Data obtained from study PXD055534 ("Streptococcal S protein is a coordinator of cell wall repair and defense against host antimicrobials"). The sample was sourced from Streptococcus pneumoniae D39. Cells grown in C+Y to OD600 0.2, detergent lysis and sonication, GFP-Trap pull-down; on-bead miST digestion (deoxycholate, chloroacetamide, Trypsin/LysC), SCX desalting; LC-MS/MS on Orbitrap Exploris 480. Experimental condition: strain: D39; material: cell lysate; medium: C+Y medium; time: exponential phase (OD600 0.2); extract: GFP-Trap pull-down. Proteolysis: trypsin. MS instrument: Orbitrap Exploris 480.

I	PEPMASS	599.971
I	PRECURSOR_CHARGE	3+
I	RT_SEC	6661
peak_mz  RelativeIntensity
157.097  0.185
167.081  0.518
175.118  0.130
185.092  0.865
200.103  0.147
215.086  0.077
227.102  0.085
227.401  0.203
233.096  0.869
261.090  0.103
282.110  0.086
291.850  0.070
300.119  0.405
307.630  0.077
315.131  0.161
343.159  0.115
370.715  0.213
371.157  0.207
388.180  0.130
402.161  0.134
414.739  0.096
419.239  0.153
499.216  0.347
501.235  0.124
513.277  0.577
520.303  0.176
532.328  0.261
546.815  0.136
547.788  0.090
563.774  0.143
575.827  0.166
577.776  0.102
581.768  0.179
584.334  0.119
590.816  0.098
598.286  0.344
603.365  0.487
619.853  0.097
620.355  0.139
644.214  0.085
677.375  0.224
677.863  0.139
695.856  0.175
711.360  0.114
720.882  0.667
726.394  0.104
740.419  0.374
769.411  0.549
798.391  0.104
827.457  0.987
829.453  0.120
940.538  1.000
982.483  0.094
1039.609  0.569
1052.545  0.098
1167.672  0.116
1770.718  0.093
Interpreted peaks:
175.118,y1
419.239,y3
532.328,y4
603.365,y5
740.419,y6
370.715,y6 2+
827.457,y7
940.538,y8
1039.609,y9
520.303,y9 2+
1167.672,y10
584.334,y10 2+
619.853,y11 2+
677.375,y12 2+
720.882,y13 2+
769.411,y14 2+
513.277,y14 3+
261.090,b2
598.286,b11 2+
575.827,y10-NH3 2+
233.096,a2
157.097,internal PS-CO
167.081,internal PS-H2O
185.092,internal PS
200.103,internal AQ
282.110,internal PSD-H2O
300.119,internal PSD
315.131,internal DAQ
371.157,internal PSDA
402.161,internal SDAQ
499.216,internal PSDAQ
620.355,y11 2+ isotope
Top candidate: EMPSDAQVISHALMLR [secure]
Modified residues: none
Explained intensity: 80%
Bond coverage: 13 of 15
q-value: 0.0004
Protein: Proline--tRNA ligase (proS, Q04MI4)
Location: 13-28
Protein's organism: Streptococcus pneumoniae
Precursor neutral mass: 1796.891 Da
Stretches of unproven order: E1-M2, M14-L15